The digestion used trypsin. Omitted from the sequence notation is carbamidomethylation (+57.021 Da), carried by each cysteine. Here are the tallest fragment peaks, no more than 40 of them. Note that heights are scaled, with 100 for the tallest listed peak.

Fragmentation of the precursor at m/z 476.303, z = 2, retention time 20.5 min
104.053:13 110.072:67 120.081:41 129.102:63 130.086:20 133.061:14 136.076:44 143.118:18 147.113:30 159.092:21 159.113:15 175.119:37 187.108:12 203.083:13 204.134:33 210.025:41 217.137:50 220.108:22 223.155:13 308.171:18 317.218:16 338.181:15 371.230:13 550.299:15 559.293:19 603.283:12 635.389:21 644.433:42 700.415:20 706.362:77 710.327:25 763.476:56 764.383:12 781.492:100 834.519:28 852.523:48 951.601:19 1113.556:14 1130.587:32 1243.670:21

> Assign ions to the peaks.
147.11,y(1)
204.13,y(2)
317.22,y(3)
644.43,y(6)
781.49,y(7)
852.52,y(8)
308.17,b(3)
635.39,b(6)
129.10,y(1)-H2O
130.09,y(1)-NH3
187.11,y(2)-NH3
763.48,y(7)-H2O
834.52,y(8)-H2O
143.12,a(2)
951.60,parent
110.07,immonium H

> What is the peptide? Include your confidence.
VAHTLLLGK (confidence 0.99)

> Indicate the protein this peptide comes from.
Universal stress protein (ACA1_074150, L8HLV3), residues 83 to 91.

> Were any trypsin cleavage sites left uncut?
Missed sites: 0.

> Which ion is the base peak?
The annotation at m/z 781.492 is y(7), which stands for the last 7 residues (HTLLLGK), charge 1+.